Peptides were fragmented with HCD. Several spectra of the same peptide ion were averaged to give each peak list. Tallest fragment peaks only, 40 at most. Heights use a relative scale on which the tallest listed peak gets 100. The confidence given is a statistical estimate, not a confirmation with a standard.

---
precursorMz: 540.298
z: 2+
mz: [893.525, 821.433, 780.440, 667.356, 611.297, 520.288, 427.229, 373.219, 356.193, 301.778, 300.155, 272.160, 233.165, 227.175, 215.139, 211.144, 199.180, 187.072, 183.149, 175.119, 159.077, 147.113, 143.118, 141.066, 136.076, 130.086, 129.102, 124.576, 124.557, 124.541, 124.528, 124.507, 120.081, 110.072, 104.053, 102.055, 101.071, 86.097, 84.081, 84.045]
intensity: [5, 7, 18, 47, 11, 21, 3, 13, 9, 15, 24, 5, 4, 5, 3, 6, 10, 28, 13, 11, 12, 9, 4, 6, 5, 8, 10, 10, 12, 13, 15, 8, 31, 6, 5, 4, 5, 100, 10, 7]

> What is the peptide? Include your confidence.
GELLFFPTR, probability 99%

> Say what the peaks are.
  84.045 imm E-H2O
  86.097 imm L/I
  102.055 imm E
  120.081 imm F
  159.077 a_2
  175.119 y_1
  187.072 b_2
  199.180 LL-CO internal
  227.175 LL internal
  272.160 a_3
  300.155 b_3
  356.193 y_3-NH3
  373.219 y_3
  520.288 y_4
  667.356 y_5
  780.440 y_6
  893.525 y_7